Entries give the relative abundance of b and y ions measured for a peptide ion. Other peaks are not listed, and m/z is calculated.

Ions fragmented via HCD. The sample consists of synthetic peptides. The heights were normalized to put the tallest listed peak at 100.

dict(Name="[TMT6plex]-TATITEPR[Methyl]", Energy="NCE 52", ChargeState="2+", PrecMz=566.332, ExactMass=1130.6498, peaks=[(717.434,4,"b5"),(616.387,14,"b4"),(516.278,6,"y4"),(503.303,67,"b3"),(402.255,32,"b2"),(331.218,29,"b1"),(286.187,70,"y2"),(189.135,100,"y1")])

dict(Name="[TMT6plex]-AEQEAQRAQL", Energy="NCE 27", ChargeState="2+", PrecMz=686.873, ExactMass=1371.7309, peaks=[(1072.538,17,"y9"),(943.496,29,"y8"),(886.447,19,"b6"),(815.437,17,"y7"),(758.388,21,"b5"),(621.325,100,"b9++"),(615.357,10,"y5"),(558.308,14,"b3"),(557.296,19,"b8++"),(521.778,62,"b7++"),(430.250,55,"b2"),(301.207,26,"b1"),(260.160,24,"y2")])

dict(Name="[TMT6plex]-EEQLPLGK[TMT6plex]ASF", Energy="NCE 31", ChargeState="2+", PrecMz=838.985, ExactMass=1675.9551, peaks=[(1318.757,11,"y10"),(1189.714,11,"y9"),(1061.656,16,"y8"),(996.556,4,"b7"),(948.572,100,"y7"),(939.535,11,"b6"),(851.519,6,"y6"),(826.451,5,"b5"),(756.445,29,"b10++"),(738.435,19,"y5"),(729.398,66,"b4"),(712.929,30,"b9++"),(681.413,6,"y4"),(677.411,33,"b8++"),(616.314,54,"b3"),(488.255,23,"b2"),(474.789,1,"y7++"),(359.213,15,"b1")])

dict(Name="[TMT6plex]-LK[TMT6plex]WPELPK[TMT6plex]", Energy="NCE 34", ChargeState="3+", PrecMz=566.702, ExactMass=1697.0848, peaks=[(1225.771,8,"b6"),(1112.687,13,"b5"),(998.587,11,"y6"),(886.591,10,"b3"),(812.508,52,"y5"),(715.455,10,"y4"),(700.512,13,"b2"),(678.426,14,"y7++"),(661.915,2,"b7++"),(613.389,22,"b6++"),(586.413,22,"y3"),(556.847,70,"b5++"),(492.326,3,"b4++"),(473.328,100,"y2"),(443.799,41,"b3++"),(406.758,2,"y5++"),(376.276,21,"y1"),(350.760,35,"b2++"),(343.254,17,"b1"),(237.168,6,"y2++")])

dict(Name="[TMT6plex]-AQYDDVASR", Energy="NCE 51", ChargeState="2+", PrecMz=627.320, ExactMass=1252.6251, peaks=[(921.452,3,"b6"),(825.374,3,"y7"),(822.383,90,"b5"),(707.356,34,"b4"),(662.310,3,"y6"),(592.329,15,"b3"),(547.283,31,"y5"),(432.257,77,"y4"),(429.266,71,"b2"),(333.188,15,"y3"),(301.207,69,"b1"),(262.151,18,"y2"),(175.119,100,"y1")])

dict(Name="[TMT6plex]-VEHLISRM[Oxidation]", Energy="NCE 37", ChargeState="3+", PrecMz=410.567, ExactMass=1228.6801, peaks=[(708.424,3,"b4"),(635.354,2,"y5"),(595.340,24,"b3"),(522.270,8,"y4"),(458.281,100,"b2"),(409.186,6,"y3"),(354.716,3,"b4++"),(329.239,19,"b1"),(298.174,12,"b3++"),(166.053,1,"y1")])

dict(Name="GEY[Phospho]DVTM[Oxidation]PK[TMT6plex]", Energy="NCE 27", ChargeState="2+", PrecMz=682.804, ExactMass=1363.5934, peaks=[(935.507,4,"y6"),(892.279,14,"b7"),(820.480,4,"y5"),(745.244,6,"b6"),(721.412,40,"y4"),(644.196,16,"b5"),(620.364,20,"y3"),(589.772,3,"y7++"),(545.128,20,"b4"),(473.328,100,"y2"),(430.101,9,"b3"),(376.276,7,"y1")])

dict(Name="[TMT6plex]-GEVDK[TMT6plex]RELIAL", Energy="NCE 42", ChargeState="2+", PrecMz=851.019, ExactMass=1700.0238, peaks=[(1414.847,4,"y10"),(1385.815,2,"b8"),(1285.804,5,"y9"),(1186.736,6,"y8"),(1071.709,65,"y7"),(987.588,4,"b5"),(785.472,9,"b10++"),(749.953,11,"b9++"),(714.451,11,"y6"),(693.411,19,"b8++"),(643.406,8,"y9++"),(636.869,29,"b7++"),(630.330,100,"b4"),(593.871,6,"y8++"),(572.348,13,"b6++"),(558.350,11,"y5"),(536.358,58,"y7++"),(515.303,18,"b3"),(494.297,4,"b5++"),(416.234,47,"b2"),(287.192,18,"b1"),(203.139,5,"y2"),(132.102,3,"y1")])

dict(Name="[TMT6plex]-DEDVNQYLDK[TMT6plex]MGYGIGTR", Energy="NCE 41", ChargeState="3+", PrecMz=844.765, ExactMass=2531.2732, peaks=[(1439.788,4,"y11"),(1326.704,4,"y10"),(1321.611,8,"b9"),(1211.677,6,"y9"),(1093.500,5,"b7"),(1044.011,3,"b14++"),(972.514,4,"y15++"),(930.437,22,"b6"),(854.419,11,"y8"),(839.938,5,"b10++"),(802.378,24,"b5"),(801.929,4,"y12++"),(723.378,17,"y7"),(688.335,29,"b4"),(666.357,4,"y6"),(663.856,4,"y10++"),(606.342,41,"y9++"),(589.267,100,"b3"),(503.294,11,"y5"),(474.240,16,"b2"),(345.197,31,"b1"),(333.188,8,"y3"),(276.167,4,"y2"),(175.119,32,"y1")])

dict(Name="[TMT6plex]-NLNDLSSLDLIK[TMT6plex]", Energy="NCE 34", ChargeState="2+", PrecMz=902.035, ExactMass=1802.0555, peaks=[(1201.626,27,"b9"),(1117.703,18,"y8"),(1004.619,18,"y7"),(917.587,9,"y6"),(886.483,18,"b6"),(799.451,18,"b5"),(717.471,18,"y4"),(686.367,82,"b4"),(602.444,73,"y3"),(571.340,18,"b3"),(489.360,27,"y2"),(457.297,27,"b2"),(376.276,100,"y1"),(344.213,45,"b1")])

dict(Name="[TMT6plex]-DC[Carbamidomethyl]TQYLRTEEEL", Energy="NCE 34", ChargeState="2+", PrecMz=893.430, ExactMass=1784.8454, peaks=[(1441.663,44,"y11"),(1281.632,12,"y10"),(1180.584,12,"y9"),(1052.526,16,"y8"),(1010.481,33,"b6"),(897.397,80,"b5"),(889.463,13,"y7"),(827.883,50,"b11++"),(776.378,19,"y6"),(763.361,60,"b10++"),(734.334,94,"b4"),(698.840,42,"b9++"),(634.319,6,"b8++"),(606.275,28,"b3"),(583.795,44,"b7++"),(505.228,27,"b2"),(345.197,100,"b1"),(261.145,2,"y2"),(132.102,11,"y1")])

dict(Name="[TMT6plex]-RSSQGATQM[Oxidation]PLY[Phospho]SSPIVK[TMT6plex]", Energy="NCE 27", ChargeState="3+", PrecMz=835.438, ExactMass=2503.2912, peaks=[(1312.712,14,"y9"),(1192.594,18,"b9"),(1102.575,13,"y7"),(1045.559,9,"b8"),(917.500,4,"b7"),(910.416,18,"b14++"),(866.900,8,"b13++"),(859.545,39,"y6"),(823.384,34,"b12++"),(772.513,21,"y5"),(745.415,4,"b5"),(730.377,5,"y10++"),(701.869,31,"b11++"),(688.394,11,"b4"),(685.481,100,"y4"),(656.859,42,"y9++"),(596.801,56,"b9++"),(588.428,6,"y3"),(523.283,17,"b8++"),(475.344,24,"y2"),(473.303,3,"b2"),(459.254,4,"b7++"),(408.730,9,"b6++"),(386.271,3,"b1"),(376.276,27,"y1"),(344.701,4,"b4++"),(343.244,16,"y4++")])

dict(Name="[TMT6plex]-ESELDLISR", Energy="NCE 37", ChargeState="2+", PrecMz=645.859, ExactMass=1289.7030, peaks=[(1116.599,9,"b8"),(1029.567,8,"b7"),(932.505,18,"y8"),(916.482,34,"b6"),(845.473,3,"y7"),(803.398,100,"b5"),(716.430,9,"y6"),(688.371,9,"b4"),(603.346,3,"y5"),(575.287,20,"b3"),(488.319,57,"y4"),(446.245,4,"b2"),(375.235,3,"y3"),(359.213,11,"b1"),(262.151,4,"y2"),(175.119,25,"y1")])

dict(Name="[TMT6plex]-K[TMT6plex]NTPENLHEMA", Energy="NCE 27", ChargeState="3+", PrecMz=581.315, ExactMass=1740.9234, peaks=[(761.425,12,"b9++"),(696.904,29,"b8++"),(628.374,100,"b7++"),(571.832,44,"b6++"),(514.811,6,"b5++"),(487.197,9,"y4"),(401.763,9,"b3++"),(350.138,6,"y3"),(221.095,6,"y2")])